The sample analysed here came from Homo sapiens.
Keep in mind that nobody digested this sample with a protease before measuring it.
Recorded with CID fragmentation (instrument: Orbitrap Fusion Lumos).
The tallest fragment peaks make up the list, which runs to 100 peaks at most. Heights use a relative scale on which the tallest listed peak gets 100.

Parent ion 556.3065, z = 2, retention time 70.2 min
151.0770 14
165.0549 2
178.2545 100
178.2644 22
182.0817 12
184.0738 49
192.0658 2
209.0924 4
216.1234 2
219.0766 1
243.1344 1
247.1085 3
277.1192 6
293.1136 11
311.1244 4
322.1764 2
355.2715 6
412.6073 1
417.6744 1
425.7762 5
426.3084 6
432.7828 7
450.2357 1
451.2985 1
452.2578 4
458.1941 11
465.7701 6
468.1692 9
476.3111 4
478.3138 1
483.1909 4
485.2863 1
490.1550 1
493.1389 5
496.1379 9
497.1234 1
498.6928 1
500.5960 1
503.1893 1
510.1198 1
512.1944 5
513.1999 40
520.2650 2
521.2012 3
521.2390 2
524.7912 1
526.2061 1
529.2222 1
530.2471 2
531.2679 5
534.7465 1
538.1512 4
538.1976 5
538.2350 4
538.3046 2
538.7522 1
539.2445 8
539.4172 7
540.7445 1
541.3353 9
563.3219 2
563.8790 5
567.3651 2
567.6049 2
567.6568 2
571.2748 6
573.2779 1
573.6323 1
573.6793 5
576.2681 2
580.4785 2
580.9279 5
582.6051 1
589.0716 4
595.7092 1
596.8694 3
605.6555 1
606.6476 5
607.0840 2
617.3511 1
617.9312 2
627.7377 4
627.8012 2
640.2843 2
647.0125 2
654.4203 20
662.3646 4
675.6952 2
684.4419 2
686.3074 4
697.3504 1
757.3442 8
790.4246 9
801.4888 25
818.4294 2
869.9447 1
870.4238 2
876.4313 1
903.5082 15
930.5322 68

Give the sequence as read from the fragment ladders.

For the precursor at m/z 556.3065 in charge state 2+, the neutral mass is 1110.598 Da.

Take water plus a proton (19.018) as the start and read the y series from the C-terminus:
y1 182.0817: +163.0639 = Y
y2 311.1244: +129.0427 = E
y3 458.1941: +147.0697 = F
y4 571.2748: +113.0807 = L/I
y5 686.3074: +115.0326 = D
y6 757.3442: +71.0368 = A
y7 870.4238: +113.0796 = L/I
Difference between MH+ and the last y ion: 241.18 = a gap, perhaps K + L/I

b ions, from the N-terminus, starting at a proton (1.007):
b? 355.2715: +354.2642 = an unresolved gap
b? 426.3084: +71.0369 = A
b? 541.3353: +115.0269 = D
b? 654.4203: +113.0850 = L/I
b? 801.4888: +147.0685 = F
b? 930.5322: +129.0434 = E
From the final b ion to the whole peptide (MH+ minus water): 163.06 = Y

These singly charged ions give only part of the sequence: <241.18>LADLFEY. Any L could be I.

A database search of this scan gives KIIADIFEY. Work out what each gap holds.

241.18 = KI (calculated 241.179)
Whole peptide: calculated 1110.596 Da, measured 1110.598.

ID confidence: firm, 99%
Interpreted peaks:
ion	m/z
b8	930.5322
b7	801.4888
b6	654.4203
y1	182.0817
y2-H2O	293.1136
y3	458.1941
b5	541.3353
y6	757.3442
y4	571.2748
b4	426.3084
b8²⁺	465.7701
b3	355.2715
y5	686.3074
y2	311.1244
y7	870.4238